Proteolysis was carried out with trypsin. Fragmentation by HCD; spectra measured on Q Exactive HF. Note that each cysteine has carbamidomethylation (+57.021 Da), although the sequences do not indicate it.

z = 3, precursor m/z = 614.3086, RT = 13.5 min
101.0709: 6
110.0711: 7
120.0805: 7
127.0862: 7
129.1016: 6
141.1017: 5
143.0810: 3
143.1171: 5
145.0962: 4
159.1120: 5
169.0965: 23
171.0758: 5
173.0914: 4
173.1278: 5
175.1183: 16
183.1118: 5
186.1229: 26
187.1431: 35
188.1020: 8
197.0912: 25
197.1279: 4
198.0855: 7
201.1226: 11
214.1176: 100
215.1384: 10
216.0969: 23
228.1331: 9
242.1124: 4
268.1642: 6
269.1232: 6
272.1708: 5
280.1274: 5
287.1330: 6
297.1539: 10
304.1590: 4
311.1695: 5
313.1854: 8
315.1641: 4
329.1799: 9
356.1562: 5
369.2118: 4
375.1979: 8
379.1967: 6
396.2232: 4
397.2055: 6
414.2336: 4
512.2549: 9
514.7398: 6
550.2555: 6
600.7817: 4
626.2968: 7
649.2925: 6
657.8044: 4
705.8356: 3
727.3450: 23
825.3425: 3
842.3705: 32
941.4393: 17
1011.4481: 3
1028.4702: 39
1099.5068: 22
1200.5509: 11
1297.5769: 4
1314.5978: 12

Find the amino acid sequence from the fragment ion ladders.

Neutral mass 1839.904 Da (precursor m/z 614.3086, 3+).

From the C-terminus, the y series, with water plus one proton (19.018) as its origin:
y1 175.1183: +156.1005 = R
y2 304.1590: +129.0407 = E
y3 375.1979: +71.0389 = A
y4 512.2549: +137.0570 = H
y5 626.2968: +114.0419 = N
y6 727.3450: +101.0482 = T
y7 842.3705: +115.0255 = D
y8 941.4393: +99.0688 = V
y9 1028.4702: +87.0309 = S
y10 1099.5068: +71.0366 = A
y11 1200.5509: +101.0441 = T
y12 1314.5978: +114.0469 = N
Last y ion to MH+: 526.31 = an unassigned stretch

b-ion ladder, read starting at the N-terminus, from a single proton (1.007):
b2 214.1176: +213.1103 = a gap consistent with G + R, or N + V
b3 313.1854: +99.0678 = V
b4 414.2336: +101.0482 = T

The complement of y 1314.5978 lies 113.09 from b 414.2336: L/I

Reading, N- to C-terminus: (213.1103 Da)VTLNTASVDTNHAER (unresolved stretches are given as masses). L = Leu or Ile.

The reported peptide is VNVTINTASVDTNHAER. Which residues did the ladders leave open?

- VN: calculated 213.111, observed 213.1103
Whole peptide: calculated 1839.908 Da, measured 1839.904.

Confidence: near certain
Labelled peaks:
110.0711,imm. H
145.0962,TA-CO internal
173.0914,TA internal
173.1278,VT-CO internal
175.1183,y1
183.1118,VT-H2O internal
186.1229,a2
187.1431,TI-CO internal
188.1020,y3(2+)
197.0912,b2-NH3
197.1279,TI-H2O internal
198.0855,NT-H2O internal
201.1226,VT internal
214.1176,b2
215.1384,TI internal
216.0969,NT internal
228.1331,IN internal
287.1330,y2-NH3
297.1539,NVT-H2O internal
304.1590,y2
311.1695,TIN-H2O internal
313.1854,b3
315.1641,NVT internal
329.1799,TIN internal
375.1979,y3
396.2232,b4-H2O
397.2055,b4-NH3
414.2336,b4
512.2549,y4
514.7398,y9(2+)
550.2555,y10(2+)
600.7817,y11(2+)
626.2968,y5
649.2925,y12-NH3(2+)
657.8044,y12(2+)
705.8356,y13-NH3(2+)
727.3450,y6
825.3425,y7-NH3
842.3705,y7
941.4393,y8
1011.4481,y9-NH3
1028.4702,y9
1099.5068,y10
1200.5509,y11
1297.5769,y12-NH3
1314.5978,y12